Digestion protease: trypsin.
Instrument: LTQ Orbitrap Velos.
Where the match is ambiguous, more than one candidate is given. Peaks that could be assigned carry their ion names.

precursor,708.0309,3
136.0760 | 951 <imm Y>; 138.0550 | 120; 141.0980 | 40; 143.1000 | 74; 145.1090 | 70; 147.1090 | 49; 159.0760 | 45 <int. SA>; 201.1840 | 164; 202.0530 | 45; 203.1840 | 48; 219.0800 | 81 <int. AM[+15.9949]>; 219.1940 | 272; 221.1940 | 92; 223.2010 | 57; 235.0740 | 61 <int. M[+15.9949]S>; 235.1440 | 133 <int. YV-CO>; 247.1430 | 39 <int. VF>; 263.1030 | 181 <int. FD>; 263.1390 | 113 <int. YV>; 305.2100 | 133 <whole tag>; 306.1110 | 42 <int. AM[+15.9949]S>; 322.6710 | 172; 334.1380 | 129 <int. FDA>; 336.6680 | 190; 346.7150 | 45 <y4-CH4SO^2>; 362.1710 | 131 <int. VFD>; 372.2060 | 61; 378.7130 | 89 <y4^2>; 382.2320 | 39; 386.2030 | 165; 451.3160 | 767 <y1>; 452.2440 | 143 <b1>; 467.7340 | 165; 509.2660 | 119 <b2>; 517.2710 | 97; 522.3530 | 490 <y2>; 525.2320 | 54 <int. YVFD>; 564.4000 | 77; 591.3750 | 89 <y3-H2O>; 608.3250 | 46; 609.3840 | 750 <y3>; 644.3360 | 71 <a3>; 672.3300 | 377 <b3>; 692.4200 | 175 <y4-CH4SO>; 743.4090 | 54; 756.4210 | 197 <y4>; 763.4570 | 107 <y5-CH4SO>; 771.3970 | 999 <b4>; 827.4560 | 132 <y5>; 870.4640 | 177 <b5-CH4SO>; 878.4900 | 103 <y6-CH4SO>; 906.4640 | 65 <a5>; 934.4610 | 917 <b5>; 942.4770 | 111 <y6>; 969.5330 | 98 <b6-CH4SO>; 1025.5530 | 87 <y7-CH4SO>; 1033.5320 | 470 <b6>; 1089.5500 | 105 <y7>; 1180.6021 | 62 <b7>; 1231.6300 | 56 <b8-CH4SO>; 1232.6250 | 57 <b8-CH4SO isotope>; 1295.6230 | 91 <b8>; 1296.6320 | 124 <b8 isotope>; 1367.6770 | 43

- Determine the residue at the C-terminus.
  Lysine, i.e. K.

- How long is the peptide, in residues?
  Number of residues: 13.

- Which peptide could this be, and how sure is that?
  [+304.2054]-M[+15.9949]GYVYVFDAM[+15.9949]SAK[+304.2054] - high, 99%

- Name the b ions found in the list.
  b1, b2, b3, b4, b5, b6, b7 and b8.

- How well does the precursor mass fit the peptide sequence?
  The theoretical value, m/z 708.0318, yields a relative error of -1.3 ppm.

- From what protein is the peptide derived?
  Clathrin heavy chain linker core motif domain-containing protein (PTTT1_LOCUS16091, A0A8J9S407), residues 264 to 276.

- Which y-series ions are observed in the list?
  y1, y2, y3, y4, y5, y6 and y7.